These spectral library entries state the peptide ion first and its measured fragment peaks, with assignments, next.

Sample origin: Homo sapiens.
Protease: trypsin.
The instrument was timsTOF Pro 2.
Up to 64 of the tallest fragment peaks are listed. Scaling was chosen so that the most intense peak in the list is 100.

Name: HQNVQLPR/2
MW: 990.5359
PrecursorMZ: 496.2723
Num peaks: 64
217.077 3
255.145 2 y2-NH3
266.121 4 b2
272.171 5 y2
325.153 4
331.207 2
342.177 5 internal QNV
362.157 5 b3-H2O
368.224 2 y3-NH3
380.168 2 b3
385.261 5 y3
387.734 2
416.193 2
418.741 4
438.246 2
443.247 2
464.770 2
487.759 2 prec-NH3++
492.242 2
504.273 2
506.290 2
513.312 8 y4
523.295 3
556.298 2
573.348 3
579.296 2 a5
583.337 2
590.273 3 b5-NH3
600.317 2
601.361 5
607.291 7 b5
612.380 14 y5
617.375 2
618.360 3
626.338 2
643.354 6
644.352 18
660.372 3
661.377 6
685.421 2
687.280 2
703.349 3 b6-NH3
709.395 9 y6-NH3
720.372 7 b6
726.420 85 y6
732.439 2
736.406 2
737.431 5
756.431 2
757.432 8
773.462 3
816.444 2
834.440 7
836.469 4
837.451 14 y7-NH3
854.479 100 y7
864.465 2
865.444 8
902.462 4
905.420 3
939.472 4
956.502 27
973.526 9
1452.096 3
Probability: 0.99

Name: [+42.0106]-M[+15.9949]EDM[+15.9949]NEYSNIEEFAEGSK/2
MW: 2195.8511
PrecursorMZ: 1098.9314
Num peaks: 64
291.162 9 y3
374.101 4
420.206 12 y4
434.144 6
491.244 36 y5
493.255 7
506.155 7 internal EDM[+15.9949]N
509.155 6
581.145 28
596.209 4
603.210 7
617.185 14
638.312 29 y6
651.814 6
695.193 9 b5
735.242 5
767.353 45 y7
780.731 4
789.219 5
806.229 15 b6-H2O
824.247 100 b6
883.383 5
896.394 62 y8
923.330 11
959.392 5
969.292 5 b7-H2O
982.313 4
987.307 28 b7
989.293 15
1004.413 11 y17++
1004.914 42
1006.828 5
1009.480 5 y9
1010.474 13
1035.452 4
1049.936 6
1061.037 5
1068.434 5
1076.333 5
1076.504 5
1081.914 5
1090.932 28
1092.428 4
1094.727 6
1123.524 30 y10
1189.377 4
1210.553 53 y11
1213.557 4
1283.447 12 b10-H2O
1301.466 29 b10
1303.471 19
1356.609 5 y12-NH3
1373.615 29 y12
1413.489 5 b11-NH3
1415.472 5
1502.643 5 y13
1542.512 5 b12-NH3
1808.642 10
1869.457 5
1989.739 10
2117.814 9
2133.854 8
2177.849 14
2196.863 41
Probability: 0.99

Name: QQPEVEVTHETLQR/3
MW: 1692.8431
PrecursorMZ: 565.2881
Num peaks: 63
239.123 2
257.134 2
276.105 1
303.138 1
326.168 2 internal PEV
392.205 3 y6++
393.218 1
409.528 1
427.217 2
441.205 1
455.214 6 internal PEVE
457.219 1
483.256 2 y8-H2O++
516.588 2
517.307 9 y4
558.291 1
607.455 1
629.324 1 y5-NH3
631.791 1
638.321 1
645.360 1
646.351 21 y5
655.325 4 internal PEVEVT
665.374 1
676.329 1
685.344 1
693.316 3 b6-H2O
701.349 2
710.359 2 y12-H2O++
744.337 1
774.383 2 y13-H2O++
783.406 15 y6
792.384 3 b7-H2O
801.451 1
825.459 2
840.408 2
859.370 2
866.472 1
884.458 25 y7
901.427 1
907.462 1
913.412 2
913.547 1
921.424 1
926.366 1
983.527 8 y8
1094.544 6 y9-H2O
1096.576 1
1112.557 13 y9
1129.579 4
1159.371 1
1165.538 1
1203.540 2
1211.639 16 y10
1322.682 4 y11-H2O
1340.694 10 y11
1419.728 2 y12-H2O
1420.729 4 y12-NH3
1437.728 100 y12
1529.818 2
1657.793 3
1659.812 5
1675.820 24
Probability: 0.99